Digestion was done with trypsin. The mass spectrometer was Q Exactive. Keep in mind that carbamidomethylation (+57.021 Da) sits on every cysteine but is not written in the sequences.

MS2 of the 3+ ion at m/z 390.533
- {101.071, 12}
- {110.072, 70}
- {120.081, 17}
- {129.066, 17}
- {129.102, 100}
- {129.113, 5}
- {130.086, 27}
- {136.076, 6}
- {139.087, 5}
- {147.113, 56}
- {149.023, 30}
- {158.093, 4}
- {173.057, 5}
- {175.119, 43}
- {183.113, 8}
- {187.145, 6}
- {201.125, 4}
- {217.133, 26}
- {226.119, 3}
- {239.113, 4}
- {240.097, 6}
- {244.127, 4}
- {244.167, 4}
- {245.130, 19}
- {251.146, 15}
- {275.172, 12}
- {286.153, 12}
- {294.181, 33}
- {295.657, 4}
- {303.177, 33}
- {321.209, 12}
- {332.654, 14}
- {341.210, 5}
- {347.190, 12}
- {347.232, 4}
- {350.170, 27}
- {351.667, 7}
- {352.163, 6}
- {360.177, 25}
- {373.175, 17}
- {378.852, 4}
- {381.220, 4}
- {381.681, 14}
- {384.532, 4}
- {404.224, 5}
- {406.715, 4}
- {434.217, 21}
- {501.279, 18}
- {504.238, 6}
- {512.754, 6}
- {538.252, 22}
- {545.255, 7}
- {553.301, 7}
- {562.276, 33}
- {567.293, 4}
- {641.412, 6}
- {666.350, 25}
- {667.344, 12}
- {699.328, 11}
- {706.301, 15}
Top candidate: QQTLHQMQR (confidence 99%)
Modified residues: none
Elemental formula: C47H80N18O15S
Calculated mass: 1168.5771 Da
Explained intensity: 34%
Cleavages seen: 6 of 8
Observed mass: 1168.577 Da
Order not shown by the fragments: Q1-T3
Fragment ions: 101.071: a1, 110.072: Imm-H, 129.113: Imm-R, 158.093: y1-NH3, 175.119: y1, 239.113: b2-H2O, 240.097: b2-NH3, 286.153: y2-NH3, 295.657: b5-H2O++, 303.177: y2, 350.170: y5++, 360.177: b6-NH3++, 384.532: prec-H2O+++, 406.715: y6++, 434.217: y3, 512.754: y8-NH3++, 562.276: y4, 699.328: y5